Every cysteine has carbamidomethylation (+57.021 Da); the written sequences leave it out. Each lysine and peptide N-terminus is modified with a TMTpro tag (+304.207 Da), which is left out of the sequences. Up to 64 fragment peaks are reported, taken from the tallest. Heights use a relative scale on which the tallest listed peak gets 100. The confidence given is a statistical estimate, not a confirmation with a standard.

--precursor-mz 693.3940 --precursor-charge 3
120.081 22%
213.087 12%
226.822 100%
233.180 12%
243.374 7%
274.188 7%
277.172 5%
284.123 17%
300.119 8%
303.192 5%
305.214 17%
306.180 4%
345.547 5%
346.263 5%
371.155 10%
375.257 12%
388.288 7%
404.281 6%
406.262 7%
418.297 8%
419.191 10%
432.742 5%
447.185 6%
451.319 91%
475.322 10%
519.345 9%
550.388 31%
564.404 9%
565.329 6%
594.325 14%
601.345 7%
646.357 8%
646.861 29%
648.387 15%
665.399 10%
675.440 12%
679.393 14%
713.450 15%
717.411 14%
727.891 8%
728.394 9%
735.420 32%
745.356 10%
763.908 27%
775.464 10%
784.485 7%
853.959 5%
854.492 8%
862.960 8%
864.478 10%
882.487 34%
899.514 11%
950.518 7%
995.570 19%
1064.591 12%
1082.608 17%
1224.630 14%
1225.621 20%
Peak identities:
451.319,y1
550.388,y2
713.450,y3
784.485,y4
899.514,y5
406.262,b1
519.345,b2
648.387,b3
735.420,b4
882.487,b5
995.570,b6
1082.608,b7
717.411,b4-H2O
864.478,b5-H2O
1064.591,b7-H2O
854.492,a5
213.087,PD internal
284.123,PDA internal
300.119,SPD internal
371.155,SPDA internal
447.185,PDAY internal
120.081,immonium F
305.214,tag ion
Candidate sequences:
- TIESFLSPDAYVK [99%]
PTMs: only the fixed ones; Calculated monoisotopic mass: 2077.1593 Da; Precursor error: +0.4 ppm; Explained intensity: 49%; Cleavages seen: 12 of 12; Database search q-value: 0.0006; Species: Bdellovibrio bacteriovorus; Measured neutral mass: 2077.160 Da

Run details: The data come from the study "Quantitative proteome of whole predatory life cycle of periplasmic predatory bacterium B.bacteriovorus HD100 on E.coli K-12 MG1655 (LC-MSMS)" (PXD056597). Source organism: Bdellovibrio bacteriovorus HD100. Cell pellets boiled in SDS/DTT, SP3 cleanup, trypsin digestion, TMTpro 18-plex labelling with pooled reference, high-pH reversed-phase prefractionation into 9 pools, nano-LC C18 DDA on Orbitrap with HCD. The proteins were cleaved with trypsin. MS used: Orbitrap Fusion Lumos.